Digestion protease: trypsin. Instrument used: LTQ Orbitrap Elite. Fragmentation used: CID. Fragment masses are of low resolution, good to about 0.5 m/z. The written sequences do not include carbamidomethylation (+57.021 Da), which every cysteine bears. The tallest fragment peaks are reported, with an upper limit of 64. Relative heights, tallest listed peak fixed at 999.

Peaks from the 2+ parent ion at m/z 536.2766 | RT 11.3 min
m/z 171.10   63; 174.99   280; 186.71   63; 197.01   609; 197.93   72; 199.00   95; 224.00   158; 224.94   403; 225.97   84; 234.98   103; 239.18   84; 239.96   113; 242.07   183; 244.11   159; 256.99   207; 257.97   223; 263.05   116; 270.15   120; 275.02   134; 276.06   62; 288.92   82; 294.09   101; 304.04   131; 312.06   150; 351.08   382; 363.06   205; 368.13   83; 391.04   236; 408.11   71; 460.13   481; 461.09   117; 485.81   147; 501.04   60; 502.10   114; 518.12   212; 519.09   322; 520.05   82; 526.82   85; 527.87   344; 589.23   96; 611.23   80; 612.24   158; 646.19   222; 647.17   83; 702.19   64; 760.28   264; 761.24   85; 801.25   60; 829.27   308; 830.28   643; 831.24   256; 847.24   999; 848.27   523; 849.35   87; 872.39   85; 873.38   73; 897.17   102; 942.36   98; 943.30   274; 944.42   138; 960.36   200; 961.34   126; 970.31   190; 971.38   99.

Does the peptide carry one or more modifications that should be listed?
No, none to report.

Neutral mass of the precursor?
1070.539 Da, found by subtracting 1.00728 from the m/z and multiplying the difference by 2.

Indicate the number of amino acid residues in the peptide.
The peptide is 9 residues long.

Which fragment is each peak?
174.99 -> y1; 304.04 -> y2; 518.12 -> y4; 646.19 -> y5; 897.17 -> b8; 501.04 -> y4-NH3; 197.01 -> b2-NH3; 312.06 -> b3-NH3; 408.11 -> b4-H2O; 647.17 -> y5+i

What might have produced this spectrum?
VNDPKVDER (confidence 90%)

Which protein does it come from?
Glutamine transport ATP-binding protein GlnQ (glnQ, P10346), residues 65 to 73.

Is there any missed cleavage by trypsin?
Yes: after K5 (1 in all).

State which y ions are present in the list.
y1, y2, y4 and y5.